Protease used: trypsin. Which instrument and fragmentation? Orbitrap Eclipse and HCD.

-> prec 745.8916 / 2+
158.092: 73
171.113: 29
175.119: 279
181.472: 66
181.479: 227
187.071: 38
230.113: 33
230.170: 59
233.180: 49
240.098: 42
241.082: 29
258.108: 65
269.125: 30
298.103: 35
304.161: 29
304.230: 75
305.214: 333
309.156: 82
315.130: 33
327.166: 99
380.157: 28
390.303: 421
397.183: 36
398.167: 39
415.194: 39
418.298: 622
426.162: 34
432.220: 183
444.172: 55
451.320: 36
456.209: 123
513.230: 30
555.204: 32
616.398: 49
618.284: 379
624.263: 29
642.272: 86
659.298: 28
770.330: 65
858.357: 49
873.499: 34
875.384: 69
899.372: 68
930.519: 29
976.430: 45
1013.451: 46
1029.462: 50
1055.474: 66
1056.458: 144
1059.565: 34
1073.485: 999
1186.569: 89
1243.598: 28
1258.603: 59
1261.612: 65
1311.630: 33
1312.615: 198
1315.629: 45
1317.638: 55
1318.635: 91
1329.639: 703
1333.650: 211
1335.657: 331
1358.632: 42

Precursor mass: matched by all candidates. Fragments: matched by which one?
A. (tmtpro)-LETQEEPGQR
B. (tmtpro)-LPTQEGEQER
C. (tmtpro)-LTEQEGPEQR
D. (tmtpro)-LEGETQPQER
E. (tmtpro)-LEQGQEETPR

B.

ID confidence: very high, 99%
Peak annotations:
ion	m/z
y1-NH3	158.092
y1	175.119
internal EG	187.071
internal TQ	230.113
internal QE-H2O	240.098
internal QE	258.108
y2	304.161
intact tag	305.214
internal PTQ-H2O	309.156
internal QEG	315.130
internal PTQ	327.166
a1	390.303
y3-NH3	415.194
b1	418.298
y3	432.220
internal QEGE	444.172
internal PTQE	456.209
internal PTQEG	513.230
b3	616.398
y5	618.284
internal PTQEGE	642.272
y7-NH3	858.357
b5	873.499
y7	875.384
b6	930.519
y8	976.430
y9-H2O	1055.474
y9-NH3	1056.458
b7	1059.565
y9	1073.485